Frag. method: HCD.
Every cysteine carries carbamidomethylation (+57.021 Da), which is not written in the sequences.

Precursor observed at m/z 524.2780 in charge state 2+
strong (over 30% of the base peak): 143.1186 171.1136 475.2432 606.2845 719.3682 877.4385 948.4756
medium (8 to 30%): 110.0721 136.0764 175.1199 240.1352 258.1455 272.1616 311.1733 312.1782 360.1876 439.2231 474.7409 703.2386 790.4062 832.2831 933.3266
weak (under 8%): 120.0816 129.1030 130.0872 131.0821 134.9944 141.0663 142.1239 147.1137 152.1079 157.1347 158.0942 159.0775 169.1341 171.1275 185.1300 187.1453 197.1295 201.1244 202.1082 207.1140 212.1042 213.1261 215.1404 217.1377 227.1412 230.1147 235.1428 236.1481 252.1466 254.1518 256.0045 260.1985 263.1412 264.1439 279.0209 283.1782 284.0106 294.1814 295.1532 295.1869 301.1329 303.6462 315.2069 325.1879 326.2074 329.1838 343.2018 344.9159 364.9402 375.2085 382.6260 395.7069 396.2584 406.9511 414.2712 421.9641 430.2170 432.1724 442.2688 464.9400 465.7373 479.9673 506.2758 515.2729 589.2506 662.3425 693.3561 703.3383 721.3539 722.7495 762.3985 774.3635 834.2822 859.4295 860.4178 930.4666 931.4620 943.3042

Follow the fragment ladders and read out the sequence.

The precursor has m/z 524.2780 and charge 2+, which gives a neutral mass of 1046.541 Da.

y ladder, starting at 19.018 for water plus a proton, read from the C-terminus:
y1 175.1199: +156.1021 = R
y2 312.1782: +137.0583 = H
y3 475.2432: +163.0650 = Y
y4 606.2845: +131.0413 = M
y5 719.3682: +113.0837 = L/I
y6 790.4062: +71.0380 = A
y7 877.4385: +87.0323 = S
y8 948.4756: +71.0371 = A
What remains between the final y ion and the whole peptide (MH+)? 99.07 = V

b series, N-terminal end first, starting from the mass of a proton (1.007):
b2 171.1136: +170.1063 = a gap that could be A + V, or G + L/I
b3 258.1455: +87.0319 = S
b4 329.1838: +71.0383 = A
b5 442.2688: +113.0850 = L/I

The peptide VASALMYHR is the match, with a theoretical mass of 1046.533 Da. Telling L from I takes more than these masses.

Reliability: 99%
What each peak is: 175.1199 y1 +R | 312.1782 y2 +H | 475.2432 y3 +Y | 606.2845 y4 +M | 303.6462 y4++ | 719.3682 y5 +L | 360.1876 y5++ | 790.4062 y6 +A | 395.7069 y6++ | 877.4385 y7 +S | 439.2231 y7++ | 948.4756 y8 +A | 474.7409 y8++ | 171.1136 b2 +VA | 258.1455 b3 +S | 329.1838 b4 +A | 442.2688 b5 +L | 158.0942 y1-NH3 | 295.1532 y2-NH3 | 859.4295 y7-H2O | 860.4178 y7-NH3 | 430.2170 y7-H2O++ | 930.4666 y8-H2O | 465.7373 y8-H2O++ | 240.1352 b3-H2O | 311.1733 b4-H2O | 143.1186 a2 | 414.2712 a5 | 515.2729 prec-H2O++ | 131.0821 internal-AS-CO | 141.0663 internal-AS-H2O | 157.1347 internal-AL-CO | 159.0775 internal-AS | 185.1300 internal-AL | 212.1042 internal-ASA-H2O | 230.1147 internal-ASA | 254.1518 internal-SAL-H2O | 272.1616 internal-SAL | 301.1329 internal-YH | 343.2018 internal-ASAL | 432.1724 internal-MYH | 110.0721 imm H | 136.0764 imm Y